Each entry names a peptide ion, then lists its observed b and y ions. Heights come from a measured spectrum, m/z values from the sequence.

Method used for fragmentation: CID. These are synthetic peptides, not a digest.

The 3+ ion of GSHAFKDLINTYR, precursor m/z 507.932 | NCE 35
175.119 ; intensité 2 <y1>
177.082 ; intensité 1 <b4++>
220.119 ; intensité 1 <y3++>
277.140 ; intensité 1 <y4++>
282.120 ; intensité 11 <b3>
314.664 ; intensité 2 <b6++>
333.682 ; intensité 3 <y5++>
338.182 ; intensité 7 <y2>
353.157 ; intensité 11 <b4>
372.177 ; intensité 8 <b7++>
390.224 ; intensité 2 <y6++>
428.719 ; intensité 26 <b8++>
439.230 ; intensité 20 <y3>
447.738 ; intensité 1 <y7++>
485.261 ; intensité 46 <b9++>
500.225 ; intensité 6 <b5>
511.785 ; intensité 3 <y8++>
542.283 ; intensité 3 <b10++>
553.273 ; intensité 100 <y4>
585.319 ; intensité 41 <y9++>
592.807 ; intensité 2 <b11++>
620.838 ; intensité 80 <y10++>
628.320 ; intensité 6 <b6>
666.357 ; intensité 26 <y5>
674.338 ; intensité 1 <b12++>
689.367 ; intensité 11 <y11++>
743.347 ; intensité 5 <b7>
779.441 ; intensité 7 <y6>
856.431 ; intensité 10 <b8>
894.468 ; intensité 8 <y7>
969.515 ; intensité 3 <b9>
1022.563 ; intensité 1 <y8>
1083.558 ; intensité 1 <b10>
1169.631 ; intensité 1 <y9>
1184.606 ; intensité 1 <b11>

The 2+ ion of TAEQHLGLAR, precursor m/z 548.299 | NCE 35
173.092 ; intensité 9 <b2>
175.119 ; intensité 7 <y1>
246.156 ; intensité 12 <y2>
265.176 ; intensité 1 <y5++>
284.130 ; intensité 3 <b5++>
302.135 ; intensité 9 <b3>
333.706 ; intensité 10 <y6++>
359.240 ; intensité 10 <y3>
369.182 ; intensité 1 <b7++>
397.735 ; intensité 8 <y7++>
416.262 ; intensité 100 <y4>
425.725 ; intensité 3 <b8++>
430.193 ; intensité 8 <b4>
461.243 ; intensité 2 <b9++>
462.257 ; intensité 43 <y8++>
497.775 ; intensité 19 <y9++>
529.346 ; intensité 73 <y5>
567.252 ; intensité 28 <b5>
666.405 ; intensité 85 <y6>
680.336 ; intensité 49 <b6>
737.358 ; intensité 7 <b7>
794.463 ; intensité 45 <y7>
850.442 ; intensité 16 <b8>
921.479 ; intensité 14 <b9>
923.506 ; intensité 22 <y8>
994.543 ; intensité 1 <y9>

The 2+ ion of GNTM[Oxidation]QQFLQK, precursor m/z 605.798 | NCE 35
172.072 ; intensité 1 <b2>
273.119 ; intensité 4 <b3>
275.171 ; intensité 21 <y2>
332.195 ; intensité 1 <y5++>
388.255 ; intensité 33 <y3>
396.224 ; intensité 1 <y6++>
420.155 ; intensité 7 <b4>
469.742 ; intensité 11 <y7++>
520.266 ; intensité 100 <y8++>
535.324 ; intensité 44 <y4>
548.213 ; intensité 9 <b5>
577.287 ; intensité 6 <y9++>
663.382 ; intensité 24 <y5>
676.272 ; intensité 16 <b6>
791.441 ; intensité 36 <y6>
823.340 ; intensité 14 <b7>
936.424 ; intensité 15 <b8>
938.476 ; intensité 20 <y7>
1039.524 ; intensité 5 <y8>
1064.483 ; intensité 36 <b9>

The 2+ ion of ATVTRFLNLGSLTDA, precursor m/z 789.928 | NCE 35
272.160 ; intensité 1 <b3>
306.130 ; intensité 10 <y3>
373.208 ; intensité 1 <b4>
395.235 ; intensité 1 <b7++>
419.214 ; intensité 8 <y4>
452.256 ; intensité 1 <b8++>
506.246 ; intensité 6 <y5>
508.798 ; intensité 1 <b9++>
529.309 ; intensité 16 <b5>
537.309 ; intensité 2 <b10++>
563.267 ; intensité 32 <y6>
580.825 ; intensité 7 <b11++>
603.828 ; intensité 1 <y11++>
637.367 ; intensité 6 <b12++>
654.351 ; intensité 3 <y12++>
676.351 ; intensité 56 <y7>
676.378 ; intensité 56 <b6>
687.891 ; intensité 33 <b13++>
703.886 ; intensité 3 <y13++>
745.404 ; intensité 75 <b14++>
754.409 ; intensité 8 <y14++>
789.462 ; intensité 1 <b7>
790.394 ; intensité 1 <y8>
903.478 ; intensité 57 <y9>
903.505 ; intensité 57 <b8>
1016.589 ; intensité 100 <b9>
1050.547 ; intensité 7 <y10>
1073.610 ; intensité 21 <b10>
1160.642 ; intensité 23 <b11>
1206.648 ; intensité 3 <y11>
1273.726 ; intensité 33 <b12>
1307.695 ; intensité 3 <y12>
1374.774 ; intensité 2 <b13>
1406.764 ; intensité 1 <y13>
1507.812 ; intensité 1 <y14>

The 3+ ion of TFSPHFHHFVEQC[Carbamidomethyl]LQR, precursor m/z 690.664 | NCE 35
249.123 ; intensité 8 <b2>
288.650 ; intensité 1 <y4++>
303.178 ; intensité 3 <y2>
336.155 ; intensité 4 <b3>
359.171 ; intensité 1 <b6++>
416.262 ; intensité 3 <y3>
417.200 ; intensité 1 <y6++>
433.208 ; intensité 1 <b4>
466.735 ; intensité 1 <y7++>
496.230 ; intensité 10 <b8++>
540.269 ; intensité 5 <y8++>
569.765 ; intensité 30 <b9++>
570.267 ; intensité 30 <b5>
576.292 ; intensité 7 <y4>
608.798 ; intensité 38 <y9++>
619.299 ; intensité 19 <b10++>
677.328 ; intensité 10 <y10++>
683.820 ; intensité 3 <b11++>
704.351 ; intensité 11 <y5>
717.336 ; intensité 3 <b6>
747.849 ; intensité 7 <b12++>
750.862 ; intensité 15 <y11++>
819.391 ; intensité 31 <y12++>
827.865 ; intensité 1 <b13++>
833.393 ; intensité 28 <y6>
854.394 ; intensité 7 <b7>
867.918 ; intensité 100 <y13++>
884.407 ; intensité 4 <b14++>
911.434 ; intensité 97 <y14++>
932.462 ; intensité 28 <y7>
948.436 ; intensité 6 <b15++>
984.968 ; intensité 5 <y15++>
991.453 ; intensité 5 <b8>
1079.530 ; intensité 11 <y8>
1138.522 ; intensité 1 <b9>
1216.589 ; intensité 3 <y9>
1237.590 ; intensité 1 <b10>
1353.648 ; intensité 1 <y10>
1366.633 ; intensité 1 <b11>
1500.716 ; intensité 1 <y11>
1637.775 ; intensité 1 <y12>

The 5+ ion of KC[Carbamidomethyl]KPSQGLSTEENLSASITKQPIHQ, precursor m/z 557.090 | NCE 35
172.098 ; intensité 1 <b4+++>
199.113 ; intensité 1 <y3++>
201.109 ; intensité 1 <b5+++>
209.118 ; intensité 1 <b3++>
247.640 ; intensité 1 <y4++>
250.813 ; intensité 1 <y6+++>
284.135 ; intensité 2 <y2>
284.496 ; intensité 2 <y7+++>
289.133 ; intensité 1 <b2>
300.497 ; intensité 1 <b8+++>
301.160 ; intensité 1 <b5++>
311.669 ; intensité 1 <y5++>
329.508 ; intensité 1 <b9+++>
351.201 ; intensité 2 <y9+++>
363.190 ; intensité 1 <b10+++>
365.189 ; intensité 1 <b6++>
374.880 ; intensité 2 <y10+++>
375.716 ; intensité 1 <y6++>
397.219 ; intensité 2 <y3>
403.891 ; intensité 3 <y11+++>
406.205 ; intensité 5 <b11+++>
417.228 ; intensité 1 <b3>
426.240 ; intensité 5 <y7++>
449.219 ; intensité 14 <b12+++>
450.242 ; intensité 8 <b8++>
479.600 ; intensité 26 <y13+++>
482.782 ; intensité 4 <y8++>
487.233 ; intensité 7 <b13+++>
493.758 ; intensité 5 <b9++>
494.272 ; intensité 19 <y4>
514.281 ; intensité 3 <b4>
522.614 ; intensité 15 <y14+++>
524.928 ; intensité 83 <b14+++>
526.298 ; intensité 38 <y9++>
544.282 ; intensité 24 <b10++>
561.817 ; intensité 8 <y10++>
565.628 ; intensité 2 <y15+++>
577.617 ; intensité 2 <b16+++>
601.313 ; intensité 3 <b5>
608.803 ; intensité 67 <b11++>
622.331 ; intensité 3 <y5>
628.322 ; intensité 2 <y17+++>
644.323 ; intensité 2 <b18+++>
661.875 ; intensité 25 <y12++>
666.016 ; intensité 2 <y18+++>
673.324 ; intensité 34 <b12++>
678.005 ; intensité 1 <b19+++>
685.023 ; intensité 2 <y19+++>
718.896 ; intensité 49 <y13++>
727.710 ; intensité 1 <y20+++>
730.346 ; intensité 100 <b13++>
750.426 ; intensité 3 <y6>
763.390 ; intensité 5 <b21+++>
783.418 ; intensité 17 <y14++>
786.888 ; intensité 6 <b14++>
795.741 ; intensité 1 <b22+++>
830.404 ; intensité 3 <b15++>
831.770 ; intensité 1 <y23+++>
833.435 ; intensité 1 <b23+++>
847.939 ; intensité 1 <y15++>
851.473 ; intensité 2 <y7>
865.923 ; intensité 1 <b16++>
885.113 ; intensité 1 <y24+++>
898.463 ; intensité 1 <y16++>
899.477 ; intensité 1 <b8>
909.439 ; intensité 1 <b17++>
964.557 ; intensité 1 <y8>
965.981 ; intensité 1 <b18++>
986.509 ; intensité 1 <b9>
998.521 ; intensité 1 <y18++>
1016.504 ; intensité 1 <b19++>
1051.589 ; intensité 1 <y9>
1080.552 ; intensité 1 <b20++>
1087.556 ; intensité 1 <b10>
1122.627 ; intensité 1 <y10>
1134.577 ; intensité 1 <y21++>
1183.103 ; intensité 1 <y22++>
1318.179 ; intensité 1 <b24++>

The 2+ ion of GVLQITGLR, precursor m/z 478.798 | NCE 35
157.097 ; intensité 5 <b2>
175.119 ; intensité 8 <y1>
223.640 ; intensité 1 <y4++>
270.181 ; intensité 20 <b3>
288.203 ; intensité 8 <y2>
344.211 ; intensité 6 <y6++>
345.224 ; intensité 65 <y3>
398.240 ; intensité 18 <b4>
400.753 ; intensité 100 <y7++>
446.272 ; intensité 70 <y4>
450.287 ; intensité 1 <y8++>
511.324 ; intensité 41 <b5>
559.356 ; intensité 58 <y5>
612.372 ; intensité 45 <b6>
669.393 ; intensité 6 <b7>
687.415 ; intensité 47 <y6>
782.477 ; intensité 16 <b8>
800.499 ; intensité 21 <y7>

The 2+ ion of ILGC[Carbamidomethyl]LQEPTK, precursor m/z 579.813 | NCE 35
227.175 ; intensité 13 <b2>
248.160 ; intensité 1 <y2>
284.197 ; intensité 2 <b3>
301.661 ; intensité 1 <y5++>
345.213 ; intensité 12 <y3>
438.218 ; intensité 1 <y7++>
444.228 ; intensité 6 <b4>
466.729 ; intensité 7 <y8++>
474.256 ; intensité 11 <y4>
523.271 ; intensité 21 <y9++>
557.312 ; intensité 7 <b5>
602.314 ; intensité 13 <y5>
685.370 ; intensité 6 <b6>
715.398 ; intensité 15 <y6>
814.413 ; intensité 8 <b7>
875.429 ; intensité 7 <y7>
911.466 ; intensité 1 <b8>
932.451 ; intensité 100 <y8>
1012.513 ; intensité 2 <b9>
1045.535 ; intensité 4 <y9>

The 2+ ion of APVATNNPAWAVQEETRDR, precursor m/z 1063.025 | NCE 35
339.203 ; intensité 3 <b4>
446.247 ; intensité 13 <y3>
547.295 ; intensité 22 <y4>
552.276 ; intensité 8 <y9++>
554.293 ; intensité 7 <b6>
645.315 ; intensité 5 <y10++>
668.336 ; intensité 28 <b7>
676.337 ; intensité 21 <y5>
729.360 ; intensité 25 <y12++>
765.389 ; intensité 6 <b8>
786.382 ; intensité 43 <y13++>
805.380 ; intensité 11 <y6>
836.426 ; intensité 33 <b9>
843.403 ; intensité 11 <y14++>
893.927 ; intensité 17 <y15++>
918.455 ; intensité 17 <b17++>
929.446 ; intensité 59 <y16++>
933.438 ; intensité 16 <y7>
978.980 ; intensité 67 <y17++>
1022.505 ; intensité 69 <b10>
1027.506 ; intensité 55 <y18++>
1093.542 ; intensité 6 <b11>
1103.544 ; intensité 12 <y9>
1192.611 ; intensité 15 <b12>
1289.623 ; intensité 4 <y10>
1320.670 ; intensité 8 <b13>
1360.660 ; intensité 9 <y11>
1449.712 ; intensité 15 <b14>
1457.713 ; intensité 26 <y12>
1571.756 ; intensité 3 <y13>
1578.755 ; intensité 20 <b15>
1679.802 ; intensité 2 <b16>
1685.799 ; intensité 6 <y14>
1786.847 ; intensité 3 <y15>
1835.903 ; intensité 9 <b17>
1857.884 ; intensité 5 <y16>
1950.930 ; intensité 100 <b18>